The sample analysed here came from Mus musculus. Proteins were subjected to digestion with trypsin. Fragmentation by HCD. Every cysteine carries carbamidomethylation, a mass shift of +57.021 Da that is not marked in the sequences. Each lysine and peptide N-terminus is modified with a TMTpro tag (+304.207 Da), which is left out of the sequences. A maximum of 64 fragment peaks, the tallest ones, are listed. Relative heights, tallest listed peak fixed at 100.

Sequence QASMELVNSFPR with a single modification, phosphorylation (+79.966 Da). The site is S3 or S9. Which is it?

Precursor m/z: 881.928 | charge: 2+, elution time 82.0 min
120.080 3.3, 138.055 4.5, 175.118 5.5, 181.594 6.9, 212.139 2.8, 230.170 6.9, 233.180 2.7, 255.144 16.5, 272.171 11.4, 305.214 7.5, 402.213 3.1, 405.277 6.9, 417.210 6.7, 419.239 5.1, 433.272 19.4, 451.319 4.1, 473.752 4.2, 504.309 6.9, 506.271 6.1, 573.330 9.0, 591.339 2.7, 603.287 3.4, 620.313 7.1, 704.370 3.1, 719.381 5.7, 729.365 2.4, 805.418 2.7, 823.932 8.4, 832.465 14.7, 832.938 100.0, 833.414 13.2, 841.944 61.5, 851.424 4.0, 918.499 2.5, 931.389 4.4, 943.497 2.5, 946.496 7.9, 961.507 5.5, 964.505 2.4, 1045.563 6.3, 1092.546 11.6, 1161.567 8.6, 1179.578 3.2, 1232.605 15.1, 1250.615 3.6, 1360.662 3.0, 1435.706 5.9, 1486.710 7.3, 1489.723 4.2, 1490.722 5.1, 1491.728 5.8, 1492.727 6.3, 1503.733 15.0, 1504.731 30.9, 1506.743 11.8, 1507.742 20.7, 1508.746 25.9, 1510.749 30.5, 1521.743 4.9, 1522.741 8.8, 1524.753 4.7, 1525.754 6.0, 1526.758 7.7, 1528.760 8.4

Looking at y5 at 620.313, y7 at 832.465 and y9 at 1092.546, the match is with S3, not with S9. Answer: S3 (QAS[Phospho]MELVNSFPR).

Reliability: 99%
Assigned peaks: [(120.080, "imm. F"), (175.118, "y1"), (255.144, "y2-NH3"), (272.171, "y2"), (305.214, "whole tag"), (402.213, "y3-NH3"), (405.277, "a1"), (419.239, "y3"), (433.272, "b1"), (504.309, "b2"), (506.271, "y4"), (573.330, "b3-H3PO4"), (603.287, "y5-NH3"), (620.313, "y5"), (704.370, "b4-H3PO4"), (719.381, "y6"), (832.465, "y7"), (832.938, "parent-H3PO4++"), (833.414, "b5-H3PO4"), (931.389, "b5"), (943.497, "y8-H2O"), (946.496, "b6-H3PO4"), (961.507, "y8"), (1045.563, "b7-H3PO4"), (1092.546, "y9"), (1161.567, "y10-H3PO4"), (1232.605, "y11-H3PO4")]